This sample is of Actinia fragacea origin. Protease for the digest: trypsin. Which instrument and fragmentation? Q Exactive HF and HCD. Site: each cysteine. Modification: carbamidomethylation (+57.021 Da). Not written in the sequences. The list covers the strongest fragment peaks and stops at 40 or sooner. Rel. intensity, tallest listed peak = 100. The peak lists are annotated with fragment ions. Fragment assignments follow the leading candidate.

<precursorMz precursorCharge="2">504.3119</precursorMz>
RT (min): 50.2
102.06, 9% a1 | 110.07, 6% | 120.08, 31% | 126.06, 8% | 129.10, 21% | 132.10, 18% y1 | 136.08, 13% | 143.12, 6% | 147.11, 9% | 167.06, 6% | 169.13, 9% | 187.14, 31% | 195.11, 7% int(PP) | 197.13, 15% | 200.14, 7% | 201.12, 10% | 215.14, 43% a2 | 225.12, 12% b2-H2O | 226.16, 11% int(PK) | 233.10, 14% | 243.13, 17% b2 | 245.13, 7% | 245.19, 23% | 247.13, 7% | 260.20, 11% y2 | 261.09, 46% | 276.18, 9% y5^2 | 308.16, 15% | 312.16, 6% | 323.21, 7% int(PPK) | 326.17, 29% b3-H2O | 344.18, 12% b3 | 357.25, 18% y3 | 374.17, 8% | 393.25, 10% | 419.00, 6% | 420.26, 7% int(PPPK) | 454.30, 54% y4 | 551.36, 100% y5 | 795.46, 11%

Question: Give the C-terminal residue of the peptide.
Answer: Leucine or isoleucine, L/I.

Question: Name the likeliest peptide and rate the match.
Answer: ELTLPPPKL [secure]

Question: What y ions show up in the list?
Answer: y1, y2, y3, y4 and y5.

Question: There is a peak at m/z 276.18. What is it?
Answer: That's y5^2 at m/z 276.18, in other words the last 5 residues (PPPKL), charge 2+.